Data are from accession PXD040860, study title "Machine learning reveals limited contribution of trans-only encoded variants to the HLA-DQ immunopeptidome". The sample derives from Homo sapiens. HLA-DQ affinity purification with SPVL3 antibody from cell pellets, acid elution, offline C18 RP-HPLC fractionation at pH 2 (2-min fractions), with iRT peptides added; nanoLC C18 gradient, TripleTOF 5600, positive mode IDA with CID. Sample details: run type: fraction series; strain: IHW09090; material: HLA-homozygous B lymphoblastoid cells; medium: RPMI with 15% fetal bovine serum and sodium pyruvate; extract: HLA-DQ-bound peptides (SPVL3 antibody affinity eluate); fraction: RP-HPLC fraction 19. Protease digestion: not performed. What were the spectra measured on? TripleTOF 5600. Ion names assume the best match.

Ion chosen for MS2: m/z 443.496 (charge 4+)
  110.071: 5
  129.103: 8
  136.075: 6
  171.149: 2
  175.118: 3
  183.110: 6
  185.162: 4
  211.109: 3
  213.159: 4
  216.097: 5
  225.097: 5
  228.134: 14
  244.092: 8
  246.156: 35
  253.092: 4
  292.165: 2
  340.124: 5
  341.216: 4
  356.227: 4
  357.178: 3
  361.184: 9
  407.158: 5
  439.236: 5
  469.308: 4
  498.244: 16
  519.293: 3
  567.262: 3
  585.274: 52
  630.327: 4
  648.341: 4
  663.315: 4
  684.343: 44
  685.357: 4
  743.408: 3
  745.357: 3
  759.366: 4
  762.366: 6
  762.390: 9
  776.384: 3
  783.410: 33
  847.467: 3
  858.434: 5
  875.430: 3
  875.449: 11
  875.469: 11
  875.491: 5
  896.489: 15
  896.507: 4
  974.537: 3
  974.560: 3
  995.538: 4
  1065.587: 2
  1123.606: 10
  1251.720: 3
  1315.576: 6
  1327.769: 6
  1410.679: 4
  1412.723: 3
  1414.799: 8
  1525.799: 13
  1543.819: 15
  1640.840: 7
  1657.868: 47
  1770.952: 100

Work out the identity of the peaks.
y1 +R: 175.118
y2 +A: 246.156
y3 +D: 361.184
y4 +H: 498.244
y5 +S: 585.274
y6 +V: 684.343
y7 +V: 783.410
y8 +I: 896.489
y11 +GAV: 1123.606
y12 +K: 1251.720
y13 +Y: 1414.799
y14 +E: 1543.819
y15 +N: 1657.868
b2 +IN: 228.134
b3 +E: 357.178
b5 +YK: 648.341
b7 +GA: 776.384
b8 +V: 875.469
b14: 1525.799
y5-18: 567.262
y15-17: 1640.840
b2-17: 211.109
b5-18: 630.327
b7-17: 759.366
b8-17: 858.434
a8: 847.467
prec-17^4+: 439.236
prec: 1770.952
int VI: 213.159
int NE-28: 216.097
int SH: 225.097
int NE: 244.092
int HD: 253.092
int YK: 292.165
int SHD: 340.124
int GAVI: 341.216
int KGAV: 356.227
int NEY: 407.158
immonium H: 110.071
immonium Y: 136.075

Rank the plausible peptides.
INEYKGAVIVVSHDAR (fairly high)

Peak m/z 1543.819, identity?
The peak at m/z 1543.819 comes from y14, that is, the last 14 residues (EYKGAVIVVSHDAR), charge 1+.